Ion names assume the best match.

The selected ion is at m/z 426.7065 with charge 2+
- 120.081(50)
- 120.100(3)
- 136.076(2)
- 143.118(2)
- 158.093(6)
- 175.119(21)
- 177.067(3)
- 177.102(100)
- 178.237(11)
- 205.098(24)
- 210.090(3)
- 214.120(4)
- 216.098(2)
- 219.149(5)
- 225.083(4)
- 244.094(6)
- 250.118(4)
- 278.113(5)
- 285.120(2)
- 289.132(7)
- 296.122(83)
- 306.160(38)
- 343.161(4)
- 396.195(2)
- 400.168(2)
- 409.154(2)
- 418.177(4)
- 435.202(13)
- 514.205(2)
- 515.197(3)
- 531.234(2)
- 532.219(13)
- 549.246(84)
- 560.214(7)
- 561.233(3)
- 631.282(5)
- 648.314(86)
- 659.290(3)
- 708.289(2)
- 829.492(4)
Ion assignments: {"175.12": "y1+", "306.16": "y2+", "435.20": "y3+", "549.25": "y4+", "648.31": "y5+", "205.10": "b2+", "158.09": "y1-NH3+", "289.13": "y2-NH3+", "418.18": "y3-NH3+", "531.23": "y4-H2O+", "532.22": "y4-NH3+", "631.28": "y5-NH3+", "177.10": "a2+", "214.12": "internal-VN", "216.10": "internal-NE-CO", "244.09": "internal-NE", "343.16": "internal-VNE", "120.08": "immonium F"}
Sequence: GFVNEMR [confident]
Theoretical neutral mass: 851.3960 Da
Precursor error: +2.9 ppm
Intensity explained: 75%
Bonds covered: 5 of 6
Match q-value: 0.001
Stretches of unproven order: G1-F2

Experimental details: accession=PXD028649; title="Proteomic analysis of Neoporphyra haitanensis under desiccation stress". The sample is from Pyropia haitanensis. The sample: material: thalli; treatment: desiccation to 5% relative water content. Digestion was done with trypsin. Tandem mass spectra were obtained on Orbitrap Fusion Lumos by means of HCD fragmentation.